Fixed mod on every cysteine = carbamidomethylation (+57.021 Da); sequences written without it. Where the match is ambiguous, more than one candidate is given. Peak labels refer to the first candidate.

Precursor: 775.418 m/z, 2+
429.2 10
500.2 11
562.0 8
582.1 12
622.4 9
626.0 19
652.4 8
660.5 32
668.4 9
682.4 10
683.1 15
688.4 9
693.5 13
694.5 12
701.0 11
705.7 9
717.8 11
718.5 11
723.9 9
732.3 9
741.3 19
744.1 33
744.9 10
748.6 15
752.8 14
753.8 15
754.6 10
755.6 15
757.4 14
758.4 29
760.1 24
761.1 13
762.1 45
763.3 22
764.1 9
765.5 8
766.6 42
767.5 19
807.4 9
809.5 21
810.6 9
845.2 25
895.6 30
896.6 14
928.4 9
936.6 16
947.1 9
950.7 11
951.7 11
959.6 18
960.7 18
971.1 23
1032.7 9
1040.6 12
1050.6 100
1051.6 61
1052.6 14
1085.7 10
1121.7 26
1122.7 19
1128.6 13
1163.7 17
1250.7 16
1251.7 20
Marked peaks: y9 (1050.6), y9 M+1 (1051.6), precursor-H2O^2 (766.6), y10 (1121.7), y11^2 (626.0), y10 M+1 (1122.7), y11 (1250.7), y8-NH3 (936.6), y6 (693.5), b5 (500.2), b4 (429.2), b9 (928.4), y5 (622.4), y9-H2O (1032.7)
Peptide: DAIEAPFLASYKPK - 99%
Formula: C73H112N16O21; Theoretical neutral mass: 1548.8188 Da; Explained intensity: 32%; Protein: Calnexin (KP509_17G045700, A0A8T2SXH7); Measured neutral mass: 1548.821 Da; Order not shown by the fragments: D1-I3, P6-L8, S10-K14

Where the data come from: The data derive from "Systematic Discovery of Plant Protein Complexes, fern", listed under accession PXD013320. Taxonomy: Ceratopteris richardii. Sample conditions: run type: fraction series; material: frond extract; extract: native extract, size exclusion chromatography. The proteins underwent trypsin digestion. The instrument was Orbitrap Fusion. Low-resolution MS/MS; allow 0.5 m/z on fragment masses.